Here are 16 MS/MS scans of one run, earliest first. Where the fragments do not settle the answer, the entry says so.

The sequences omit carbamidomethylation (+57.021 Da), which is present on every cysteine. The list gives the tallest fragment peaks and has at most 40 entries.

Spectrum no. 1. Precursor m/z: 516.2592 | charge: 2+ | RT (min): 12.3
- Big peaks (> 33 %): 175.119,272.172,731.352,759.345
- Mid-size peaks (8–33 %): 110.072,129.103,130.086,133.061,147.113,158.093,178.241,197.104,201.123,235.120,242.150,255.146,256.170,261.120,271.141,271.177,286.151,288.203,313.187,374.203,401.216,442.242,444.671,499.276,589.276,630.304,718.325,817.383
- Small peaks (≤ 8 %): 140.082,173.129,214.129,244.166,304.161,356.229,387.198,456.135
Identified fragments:
  175.119 y1
  272.172 y2
  401.216 y3
  589.276 y5
  718.325 y6
  817.383 y7
  214.129 b2
  442.242 b4
  630.304 b6
  759.345 b7
  158.093 y1-NH3
  255.146 y2-NH3
  197.104 b2-NH3
  731.352 a7
Match: GRVEGMEPR picked at isotope +1 - 99%
Intensity explained: 58%

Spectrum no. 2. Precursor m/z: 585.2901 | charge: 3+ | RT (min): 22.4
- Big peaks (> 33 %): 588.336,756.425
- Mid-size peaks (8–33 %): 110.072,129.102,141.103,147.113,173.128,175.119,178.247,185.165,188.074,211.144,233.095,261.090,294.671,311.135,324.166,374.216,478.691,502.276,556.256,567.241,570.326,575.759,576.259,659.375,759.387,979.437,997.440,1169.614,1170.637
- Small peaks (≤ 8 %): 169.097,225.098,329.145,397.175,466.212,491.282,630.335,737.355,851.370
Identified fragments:
  147.113 y1
  491.282 y5
  588.336 y6
  294.671 y6++
  659.375 y7
  756.425 y8
  1169.614 y12
  261.090 b2
  997.440 b9
  129.102 y1-H2O
  570.326 y6-H2O
  851.370 b8-H2O
  979.437 b9-H2O
  233.095 a2
  141.103 int(PA-CO)
  169.097 int(PA)
  225.098 int(SH)
  324.166 int(VSH)
  329.145 int(PGSS)
  110.072 Imm-H
Match: MEVSHPSTQPAPGSSLK picked at isotope +1 - 90%
Intensity explained: 62%

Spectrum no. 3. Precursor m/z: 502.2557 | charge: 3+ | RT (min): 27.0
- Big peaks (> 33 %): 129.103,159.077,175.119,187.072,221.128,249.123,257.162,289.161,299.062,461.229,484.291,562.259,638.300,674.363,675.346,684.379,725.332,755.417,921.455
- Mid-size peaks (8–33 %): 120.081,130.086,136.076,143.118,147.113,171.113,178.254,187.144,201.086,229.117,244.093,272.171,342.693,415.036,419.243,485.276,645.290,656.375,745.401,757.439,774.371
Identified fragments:
  175.119 y1
  289.161 y3
  638.300 y6
  725.332 y7
  921.455 y9
  461.229 y9++
  129.103 a2
  244.093 int(GGE)
Match: GVLGGEAPVSPHN(+0.98)GGR - 85%; another sequence or form - 15%
Intensity explained: 28%
From protein: MobA-like NTP transferase domain-containing protein (Moth_0074, Q2RMC6)

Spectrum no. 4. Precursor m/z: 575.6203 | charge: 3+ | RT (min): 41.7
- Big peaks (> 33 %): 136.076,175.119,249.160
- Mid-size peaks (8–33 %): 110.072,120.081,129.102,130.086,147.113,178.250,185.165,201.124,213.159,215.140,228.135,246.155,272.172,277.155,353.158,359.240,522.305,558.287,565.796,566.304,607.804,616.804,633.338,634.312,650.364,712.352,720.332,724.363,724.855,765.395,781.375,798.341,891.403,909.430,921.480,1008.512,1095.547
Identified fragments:
  175.119 y1
  246.155 y2
  359.240 y3
  522.305 y4
  650.364 y5
  765.395 y6
  921.480 y8
  1008.512 y9
  1095.547 y10
  616.804 y11++
  277.155 b2
  633.338 y5-NH3
  607.804 y11-H2O++
  249.160 a2
  201.124 int(LS)
  353.158 int(SQH)
  110.072 Imm-H
  136.076 Imm-Y
Match: YLSQHSSGVDQYLAR picked at isotope +1 - 99%
Intensity explained: 59%

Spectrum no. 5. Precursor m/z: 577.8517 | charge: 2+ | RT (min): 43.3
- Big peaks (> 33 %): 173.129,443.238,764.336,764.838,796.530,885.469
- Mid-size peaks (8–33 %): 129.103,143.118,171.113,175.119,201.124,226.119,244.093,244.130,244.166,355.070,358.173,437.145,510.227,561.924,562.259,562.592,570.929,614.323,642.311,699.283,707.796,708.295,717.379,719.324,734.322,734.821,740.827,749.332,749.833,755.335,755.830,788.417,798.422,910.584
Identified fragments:
  796.530 y8
  910.584 y9
  244.130 b2
  358.173 b3
  129.103 y1-H2O
  226.119 b2-H2O
Match: DKNPLIVIGGK picked at isotope +1 - 35%; another sequence or form - 65%

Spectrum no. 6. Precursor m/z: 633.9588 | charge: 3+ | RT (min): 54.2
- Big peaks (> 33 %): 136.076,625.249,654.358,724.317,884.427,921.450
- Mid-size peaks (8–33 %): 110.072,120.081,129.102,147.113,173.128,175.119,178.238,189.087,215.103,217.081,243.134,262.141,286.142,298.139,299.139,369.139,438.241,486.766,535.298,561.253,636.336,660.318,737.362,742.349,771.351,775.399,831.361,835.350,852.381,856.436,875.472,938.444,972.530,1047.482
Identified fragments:
  147.113 y1
  262.141 y2
  625.249 y5
  724.317 y6
  852.381 y7
  737.362 b7
  884.427 b8
  1047.482 b9
  129.102 y1-H2O
  561.253 y5-CH4SO
  660.318 y6-CH4SO
  835.350 y7-NH3
  856.436 a8
  215.103 int(VD)
  110.072 Imm-H
  120.081 Imm-F
  136.076 Imm-Y
Match: GNLTHVDFYQVSM(+15.99)EDK picked at isotope +1 - 90%
Intensity explained: 54%

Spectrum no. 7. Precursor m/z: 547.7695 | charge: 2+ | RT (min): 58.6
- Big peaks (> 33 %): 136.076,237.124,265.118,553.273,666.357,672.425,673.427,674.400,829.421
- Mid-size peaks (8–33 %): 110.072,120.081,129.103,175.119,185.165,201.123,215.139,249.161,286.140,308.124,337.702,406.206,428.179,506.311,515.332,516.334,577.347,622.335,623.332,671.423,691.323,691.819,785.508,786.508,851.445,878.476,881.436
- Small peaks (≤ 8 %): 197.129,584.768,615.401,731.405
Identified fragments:
  175.119 y1
  406.206 y4
  553.273 y5
  666.357 y6
  829.421 y7
  265.118 b2
  428.179 b3
  237.124 a2
  120.081 Imm-F
  136.076 Imm-Y
Match: TYYIFSSGR picked at isotope +1 - 99%
Intensity explained: 50%

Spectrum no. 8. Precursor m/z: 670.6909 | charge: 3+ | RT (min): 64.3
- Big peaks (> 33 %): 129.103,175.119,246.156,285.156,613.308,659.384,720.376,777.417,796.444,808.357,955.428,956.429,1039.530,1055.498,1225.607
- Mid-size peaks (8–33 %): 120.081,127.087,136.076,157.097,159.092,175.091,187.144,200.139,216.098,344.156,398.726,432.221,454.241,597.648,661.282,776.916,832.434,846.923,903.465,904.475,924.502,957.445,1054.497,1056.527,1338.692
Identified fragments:
  175.119 y1
  659.384 y6
  796.444 y7
  398.726 y7++
  924.502 y8
  1039.530 y9
  1225.607 y10
  613.308 y10++
  1338.692 y11
  720.376 y12++
  776.916 y13++
  454.241 y8-NH3++
  832.434 y14-NH3++
  344.156 int(SQQ)
  159.092 Imm-W
  777.417 y13++ isotope
Match: ISQQLTLWDQHGSQVIR picked at isotope +1 - 98%
Intensity explained: 39%

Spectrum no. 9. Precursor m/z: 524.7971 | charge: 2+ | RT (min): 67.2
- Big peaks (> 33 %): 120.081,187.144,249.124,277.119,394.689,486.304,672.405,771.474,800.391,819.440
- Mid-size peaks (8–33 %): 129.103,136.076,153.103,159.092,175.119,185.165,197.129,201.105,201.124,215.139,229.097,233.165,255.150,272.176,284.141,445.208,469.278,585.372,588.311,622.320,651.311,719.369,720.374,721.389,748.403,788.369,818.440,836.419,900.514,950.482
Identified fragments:
  175.119 y1
  486.304 y4
  585.372 y5
  672.405 y6
  771.474 y7
  900.514 y8
  277.119 b2
  469.278 y4-NH3
  445.208 b4-H2O
  249.124 a2
  187.144 int(TI-CO)
  197.129 int(VP)
  215.139 int(TI)
  120.081 Imm-F
Match: FEVSVPTIR picked at isotope +1 - 99%
Intensity explained: 57%

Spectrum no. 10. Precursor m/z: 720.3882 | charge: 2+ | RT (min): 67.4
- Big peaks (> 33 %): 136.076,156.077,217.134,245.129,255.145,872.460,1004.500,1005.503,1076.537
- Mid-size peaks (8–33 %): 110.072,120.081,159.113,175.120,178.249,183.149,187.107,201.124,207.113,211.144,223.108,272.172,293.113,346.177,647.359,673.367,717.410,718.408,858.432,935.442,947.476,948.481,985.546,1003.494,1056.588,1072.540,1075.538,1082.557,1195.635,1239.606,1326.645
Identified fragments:
  156.077 y1
  255.145 y2
  1082.557 y12
  1195.635 y13
  245.129 b2
  1072.540 b12
  217.134 a2
  110.072 Imm-H
  120.081 Imm-F
Match: FPIGGTGAGVTNIVH - 75%; another sequence or form - 25%

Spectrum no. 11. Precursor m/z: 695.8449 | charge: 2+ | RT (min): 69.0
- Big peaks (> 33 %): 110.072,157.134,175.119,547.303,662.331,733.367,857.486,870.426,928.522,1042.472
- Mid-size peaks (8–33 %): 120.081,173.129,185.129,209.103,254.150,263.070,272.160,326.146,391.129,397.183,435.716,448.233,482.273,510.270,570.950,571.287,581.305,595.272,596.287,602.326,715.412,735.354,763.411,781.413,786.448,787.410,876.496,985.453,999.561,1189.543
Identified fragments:
  175.119 y1
  602.326 y6
  715.412 y7
  786.448 y8
  857.486 y9
  928.522 y10
  999.561 y11
  263.070 b2
  391.129 b3
Match: M(+15.99)DQAAAAIEAAVGR picked at isotope +1 - 99%
Intensity explained: 21%

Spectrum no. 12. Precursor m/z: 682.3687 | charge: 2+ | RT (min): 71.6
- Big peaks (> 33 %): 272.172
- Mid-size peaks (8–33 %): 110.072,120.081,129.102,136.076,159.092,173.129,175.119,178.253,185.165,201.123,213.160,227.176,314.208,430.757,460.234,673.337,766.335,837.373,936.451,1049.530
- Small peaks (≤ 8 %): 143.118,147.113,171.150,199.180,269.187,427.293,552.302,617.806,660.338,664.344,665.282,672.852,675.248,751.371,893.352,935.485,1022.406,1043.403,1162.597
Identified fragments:
  175.119 y1
  272.172 y2
  665.282 y5
  766.335 y6
  837.373 y7
  936.451 y8
  1049.530 y9
  1162.597 y10
  201.123 b2
  314.208 b3
  427.293 b4
  173.129 a2
  672.852 precursor-H2O++
  185.165 int(LV-CO)
  199.180 int(LI-CO)
  213.160 int(LV)
  227.176 int(LI)
  136.076 Imm-Y
Match: SLILVATYDDPR picked at isotope +1 - 99%
Intensity explained: 67%

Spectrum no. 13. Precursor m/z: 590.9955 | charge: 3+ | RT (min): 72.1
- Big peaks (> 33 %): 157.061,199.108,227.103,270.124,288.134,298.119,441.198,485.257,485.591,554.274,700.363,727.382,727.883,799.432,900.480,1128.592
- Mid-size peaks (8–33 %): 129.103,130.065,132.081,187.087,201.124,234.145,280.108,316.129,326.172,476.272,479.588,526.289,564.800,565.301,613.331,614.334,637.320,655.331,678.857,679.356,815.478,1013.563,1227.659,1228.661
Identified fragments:
  815.478 y7
  554.274 b6-H2O
Match: VVCVGGGVGVAPVYPIAR picked at isotope +1 - 60%; another sequence or form - 40%

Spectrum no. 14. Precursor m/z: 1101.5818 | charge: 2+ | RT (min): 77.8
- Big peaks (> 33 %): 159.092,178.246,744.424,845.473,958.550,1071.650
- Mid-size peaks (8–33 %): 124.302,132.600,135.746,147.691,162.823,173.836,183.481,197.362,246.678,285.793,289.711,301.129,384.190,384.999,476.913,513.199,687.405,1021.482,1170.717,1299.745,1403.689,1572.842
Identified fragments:
  687.405 y6
  744.424 y7
  845.473 y8
  958.550 y9
  1071.650 y10
  1170.717 y11
  1299.745 y12
  301.129 int(WN)
  384.190 int(TGPQ)
  159.092 Imm-W
Match: VTWNEGTNEVIITGPQTTIK picked at isotope +1 - 75%; VTWNEGTN(+0.98)EVIITGPQTTIK - 15%

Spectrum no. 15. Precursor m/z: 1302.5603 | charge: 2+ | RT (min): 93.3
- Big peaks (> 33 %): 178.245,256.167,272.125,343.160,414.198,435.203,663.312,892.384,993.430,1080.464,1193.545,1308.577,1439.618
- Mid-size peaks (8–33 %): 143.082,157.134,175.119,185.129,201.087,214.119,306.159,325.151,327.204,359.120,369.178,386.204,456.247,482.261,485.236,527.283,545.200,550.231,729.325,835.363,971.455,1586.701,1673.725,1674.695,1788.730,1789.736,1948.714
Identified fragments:
  175.119 y1
  306.159 y2
  435.203 y3
  550.231 y4
  663.312 y5
  835.363 y7
  892.384 y8
  993.430 y9
  1080.464 y10
  1193.545 y11
  1308.577 y12
  1439.618 y13
  1586.701 y14
  1673.725 y15
  1788.730 y16
  185.129 b2
  256.167 b3
  327.204 b4
  456.247 b5
  527.283 b6
  157.134 a2
  143.082 int(AA)
  201.087 int(AE)
  214.119 int(AAA)
  272.125 int(AAE)
  343.160 int(AAAE)
  1789.736 y16 isotope
Match: IAAAEAAGCDSFMDLSTGGDIDEMR picked at isotope +1 - 99%
Intensity explained: 75%

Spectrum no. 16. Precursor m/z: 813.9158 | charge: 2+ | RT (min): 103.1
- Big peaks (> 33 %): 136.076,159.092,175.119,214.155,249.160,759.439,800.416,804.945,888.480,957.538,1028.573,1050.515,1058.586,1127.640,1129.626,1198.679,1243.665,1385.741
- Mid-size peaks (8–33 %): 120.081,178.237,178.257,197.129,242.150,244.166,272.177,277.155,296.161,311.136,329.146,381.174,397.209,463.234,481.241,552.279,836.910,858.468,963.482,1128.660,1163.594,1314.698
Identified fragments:
  800.416 y8
  963.482 y9
  1050.515 y10
  1163.594 y11
  277.155 b2
  463.234 b3
  249.160 a2
  397.209 int(PLAD)
  136.076 Imm-Y
  159.092 Imm-W
Match: YLWLSYPLADAEGK picked at isotope +1 - 90%
Intensity explained: 32%

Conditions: Sample: Moorella thermoacetica ATCC 39073. Recorded for this sample: strain: ATCC 39073. Proteolysis: trypsin. Fragmentation by HCD; spectra measured on Orbitrap Fusion Lumos.